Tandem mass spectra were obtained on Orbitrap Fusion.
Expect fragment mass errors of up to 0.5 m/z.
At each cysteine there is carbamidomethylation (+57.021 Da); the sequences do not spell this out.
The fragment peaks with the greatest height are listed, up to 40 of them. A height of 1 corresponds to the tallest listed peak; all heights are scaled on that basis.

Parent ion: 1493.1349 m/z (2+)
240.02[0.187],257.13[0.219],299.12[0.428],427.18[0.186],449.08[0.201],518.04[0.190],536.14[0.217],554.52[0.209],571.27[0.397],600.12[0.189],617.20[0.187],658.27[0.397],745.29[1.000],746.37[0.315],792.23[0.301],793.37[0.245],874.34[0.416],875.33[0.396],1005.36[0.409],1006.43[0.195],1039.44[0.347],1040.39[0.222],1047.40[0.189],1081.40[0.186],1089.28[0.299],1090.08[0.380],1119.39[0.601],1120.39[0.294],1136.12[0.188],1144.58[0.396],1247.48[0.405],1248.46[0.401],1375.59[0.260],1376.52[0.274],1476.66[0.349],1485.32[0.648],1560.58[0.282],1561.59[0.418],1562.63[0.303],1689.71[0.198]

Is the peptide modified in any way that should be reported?
Yes (a heavy SILAC label on R27).

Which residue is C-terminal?
R = arginine.

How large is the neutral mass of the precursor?
A neutral mass of 2984.255 Da follows from (m/z − 1.00728) × 2.

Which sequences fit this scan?
QSSYSQQPYNNQGQQQNMESSGSQGGR(+10.01)
How sure: 99%
Other contenders: none found

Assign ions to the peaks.
y3 at 299.12, y4 at 427.18, b4-NH3 at 449.08, b5-NH3 at 536.14, y6 at 571.27, y7 at 658.27, y8 at 745.29, y8 isotope at 746.37, b7-NH3 at 792.23, y9 at 874.34, y10 at 1005.36, y10 isotope at 1006.43, y20++ at 1089.28, y11 at 1119.39, y11 isotope at 1120.39, y12 at 1247.48, y12 isotope at 1248.46, y13 at 1375.59, y25-H2O++ at 1376.52, y15 at 1560.58

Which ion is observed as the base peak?
The annotation at m/z 745.29 is y8, which stands for the last 8 residues (SSGSQGGR), charge 1+.

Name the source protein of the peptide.
TATA-binding protein-associated factor 2N (TAF15, Q92804), residues 75 to 101.

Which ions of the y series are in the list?
y3, y4, y6, y7, y8, y9, y10, y11, y12, y13, y15 and y20.

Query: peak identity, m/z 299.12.
m/z 299.12 = y3; the last 3 residues (GGR), charge 1+.